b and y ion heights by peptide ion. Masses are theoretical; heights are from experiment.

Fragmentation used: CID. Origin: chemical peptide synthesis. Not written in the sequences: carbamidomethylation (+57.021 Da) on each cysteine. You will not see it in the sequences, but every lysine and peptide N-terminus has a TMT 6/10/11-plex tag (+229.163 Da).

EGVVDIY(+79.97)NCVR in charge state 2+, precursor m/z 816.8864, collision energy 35
274.187 | 2 (y2) / 359.213 | 17 (b1) /
416.234 | 16 (b2) / 434.218 | 3 (y3) /
515.303 | 36 (b3) / 548.261 | 4 (y4) /
614.371 | 29 (b4) / 729.398 | 100 (b5) /
791.291 | 14 (y5) / 842.482 | 16 (b6) /
904.375 | 72 (y6) / 1019.402 | 27 (y7) /
1085.512 | 7 (b7) / 1118.470 | 22 (y8) /
1199.555 | 5 (b8) / 1217.538 | 4 (y9) /
1274.560 | 18 (y10) / 1359.585 | 4 (b9) /
1458.654 | 8 (b10)

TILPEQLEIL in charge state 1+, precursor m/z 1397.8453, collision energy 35
444.302 | 8 (b2) / 557.386 | 31 (b3) /
783.481 | 13 (b5) / 841.467 | 8 (y7) /
911.540 | 22 (b6) / 954.551 | 5 (y8) /
1024.624 | 28 (b7) / 1153.667 | 80 (b8) /
1266.751 | 100 (b9)

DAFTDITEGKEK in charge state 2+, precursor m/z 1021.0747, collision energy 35
345.197 | 10 (b1) / 376.276 | 10 (y1) /
416.234 | 9 (b2) / 505.318 | 6 (y2) /
563.303 | 13 (b3) / 575.348 | 2 (y6(2+)) /
631.890 | 26 (y7(2+)) / 664.350 | 6 (b4) /
689.403 | 4 (y8(2+)) / 739.927 | 3 (y9(2+)) /
768.919 | 4 (b10(2+)) / 779.377 | 81 (b5) /
813.461 | 6 (y10(2+)) / 833.440 | 12 (b11(2+)) /
848.980 | 100 (y11(2+)) / 862.576 | 5 (y3) /
892.461 | 15 (b6) / 919.598 | 48 (y4) /
993.509 | 9 (b7) / 1048.640 | 11 (y5) /
1122.552 | 22 (b8) / 1149.688 | 32 (y6) /
1179.573 | 3 (b9) / 1262.772 | 65 (y7) /
1377.799 | 14 (y8) / 1478.847 | 15 (y9) /
1536.831 | 7 (b10) / 1625.915 | 8 (y10) /
1665.874 | 12 (b11) / 1696.952 | 13 (y11)

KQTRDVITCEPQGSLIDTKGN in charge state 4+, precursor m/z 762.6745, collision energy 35
438.753 | 3 (y6(2+)) / 495.295 | 2 (y7(2+)) /
544.335 | 3 (b5(2+)) / 547.340 | 8 (y3) /
563.983 | 6 (b10(3+)) / 567.322 | 2 (y9(2+)) /
596.334 | 5 (b11(3+)) / 631.351 | 8 (y10(2+)) /
639.021 | 24 (b12(3+)) / 648.388 | 17 (y4) /
650.411 | 3 (b7(2+)) / 658.028 | 21 (b13(3+)) /
679.878 | 12 (y11(2+)) / 687.038 | 59 (b14(3+)) /
700.935 | 3 (b8(2+)) / 715.487 | 27 (b2) /
724.733 | 100 (b15(3+)) / 744.399 | 3 (y12(2+)) /
800.770 | 42 (b17(3+)) / 834.453 | 15 (b18(3+)) /
845.472 | 38 (b10(2+)) / 876.499 | 29 (y6) /
953.539 | 8 (b19(3+)) / 958.027 | 12 (b12(2+)) /
972.635 | 5 (b4) / 986.538 | 9 (b13(2+)) /
989.583 | 3 (y7) / 1030.054 | 14 (b14(2+)) /
1076.615 | 2 (y8) / 1086.596 | 36 (b15(2+)) /
1087.662 | 11 (b5) / 1133.636 | 3 (y9) /
1143.138 | 5 (b16(2+)) / 1200.651 | 2 (b17(2+))

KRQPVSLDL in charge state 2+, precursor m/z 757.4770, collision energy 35
534.358 | 6 (b5(2+)) / 577.874 | 5 (b6(2+)) /
587.428 | 1 (b1) / 634.416 | 8 (b7(2+)) /
643.366 | 10 (y6) / 691.930 | 100 (b8(2+)) /
871.588 | 1 (b3) / 927.526 | 1 (y8)

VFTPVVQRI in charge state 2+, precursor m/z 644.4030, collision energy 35
288.203 | 2 (y2) / 329.239 | 42 (b1) /
416.262 | 4 (y3) / 476.307 | 30 (b2) /
515.330 | 5 (y4) / 577.355 | 48 (b3) /
578.856 | 63 (b8(2+)) / 614.398 | 5 (y5) /
711.451 | 54 (y6) / 773.476 | 51 (b5) /
812.499 | 31 (y7) / 872.544 | 41 (b6) /
959.567 | 100 (y8) / 1000.603 | 17 (b7)